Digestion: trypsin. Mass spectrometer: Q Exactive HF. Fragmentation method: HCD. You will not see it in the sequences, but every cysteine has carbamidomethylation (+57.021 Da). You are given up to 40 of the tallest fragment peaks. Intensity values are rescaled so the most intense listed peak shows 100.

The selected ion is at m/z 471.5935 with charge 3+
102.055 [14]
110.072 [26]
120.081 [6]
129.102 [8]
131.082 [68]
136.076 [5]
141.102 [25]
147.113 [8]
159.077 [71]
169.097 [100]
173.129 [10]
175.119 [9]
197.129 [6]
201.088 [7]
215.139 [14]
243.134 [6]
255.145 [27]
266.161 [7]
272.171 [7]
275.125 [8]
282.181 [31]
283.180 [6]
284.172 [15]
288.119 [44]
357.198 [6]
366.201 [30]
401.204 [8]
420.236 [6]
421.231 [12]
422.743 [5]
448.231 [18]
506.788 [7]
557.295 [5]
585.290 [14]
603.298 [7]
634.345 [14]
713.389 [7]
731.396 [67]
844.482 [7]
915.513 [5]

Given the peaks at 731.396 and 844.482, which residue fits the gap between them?
The spacing comes out at 113.086. That corresponds to leucine or isoleucine (L/I), residue mass 113.084.

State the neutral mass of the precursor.
Applying (m/z − 1.00728) × 3 yields 1411.759 Da.

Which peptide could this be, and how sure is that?
SAELPALPGGVHHK
Posterior probability: 99%

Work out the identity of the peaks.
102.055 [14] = imm. E
110.072 [26] = imm. H
120.081 [6] = unassigned
129.102 [8] = y1-H2O
131.082 [68] = a2
136.076 [5] = unassigned
141.102 [25] = int. PA-CO
147.113 [8] = y1
159.077 [71] = b2
169.097 [100] = int. PA
173.129 [10] = unassigned
175.119 [9] = unassigned
197.129 [6] = unassigned
201.088 [7] = int. AE
215.139 [14] = int. EL-CO
243.134 [6] = int. EL
255.145 [27] = unassigned
266.161 [7] = y2-H2O
272.171 [7] = unassigned
275.125 [8] = int. HH
282.181 [31] = int. LPA
283.180 [6] = unassigned
284.172 [15] = y2
288.119 [44] = b3
357.198 [6] = unassigned
366.201 [30] = y7++
401.204 [8] = b4
420.236 [6] = unassigned
421.231 [12] = y3
422.743 [5] = y8++
448.231 [18] = int. PGGVH
506.788 [7] = y10++
557.295 [5] = unassigned
585.290 [14] = int. PGGVHH
603.298 [7] = unassigned
634.345 [14] = y6
713.389 [7] = unassigned
731.396 [67] = y7
844.482 [7] = y8
915.513 [5] = y9